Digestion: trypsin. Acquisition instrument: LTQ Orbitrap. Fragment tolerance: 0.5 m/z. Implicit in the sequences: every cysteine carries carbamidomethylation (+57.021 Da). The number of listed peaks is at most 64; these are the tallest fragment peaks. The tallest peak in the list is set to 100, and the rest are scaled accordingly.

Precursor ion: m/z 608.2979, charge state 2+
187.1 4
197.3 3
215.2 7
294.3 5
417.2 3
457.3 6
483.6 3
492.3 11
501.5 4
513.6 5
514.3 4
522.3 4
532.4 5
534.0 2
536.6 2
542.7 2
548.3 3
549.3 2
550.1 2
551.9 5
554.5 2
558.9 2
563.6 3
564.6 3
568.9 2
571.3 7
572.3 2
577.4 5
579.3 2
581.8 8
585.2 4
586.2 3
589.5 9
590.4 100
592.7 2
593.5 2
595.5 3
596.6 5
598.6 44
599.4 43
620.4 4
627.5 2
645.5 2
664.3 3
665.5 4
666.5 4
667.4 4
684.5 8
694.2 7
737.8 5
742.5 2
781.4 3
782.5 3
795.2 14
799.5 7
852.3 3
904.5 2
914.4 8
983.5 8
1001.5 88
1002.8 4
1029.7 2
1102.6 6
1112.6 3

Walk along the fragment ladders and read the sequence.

The neutral mass of the precursor (m/z 608.2979, 2+) is 1214.581 Da.

Series: y; read from: C-terminus; start: water plus a proton (19.018):
y2 294.3: +275.3 = possibly C(+57.02) + D, or F + K/Q, or K/Q + M(+15.99)
y3 457.3: +163.0 = Y
y4 571.3: +114.0 = N
y5 684.5: +113.2 = L/I
y6 799.5: +115.0 = D
y7 914.4: +114.9 = D
y8 1001.5: +87.1 = S
y9 1102.6: +101.1 = T
How far from the last y ion to MH+? 113.0 = L/I

b series | from N-terminus | start H+ (1.007):
b2 215.2: +214.2 = possibly D + V, or L/I + T
b4 417.2: +202.0 = possibly A + M, or D + S, or T + T
b5 532.4: +115.2 = D
b6 645.5: +113.1 = L/I

Combined: LTSDDLNY[275.3 Da]. These steps give only the mass of each gap. Read L as L or I.

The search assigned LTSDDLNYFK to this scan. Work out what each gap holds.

- FK: calculated 275.163, observed 275.3
Total: 1214.582 Da calculated, 1214.581 Da from the precursor.

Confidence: 99%
Ion assignments:
mz,ion
294.3,y2
457.3,y3
571.3,y4
684.5,y5
799.5,y6
914.4,y7
1001.5,y8
1102.6,y9
215.2,b2
417.2,b4
532.4,b5
645.5,b6
554.5,y4-NH3
667.4,y5-NH3
781.4,y6-H2O
983.5,y8-H2O
492.3,y8-H2O^2
197.3,b2-H2O
514.3,b5-H2O
904.5,b8-H2O
187.1,a2
572.3,y4 M+1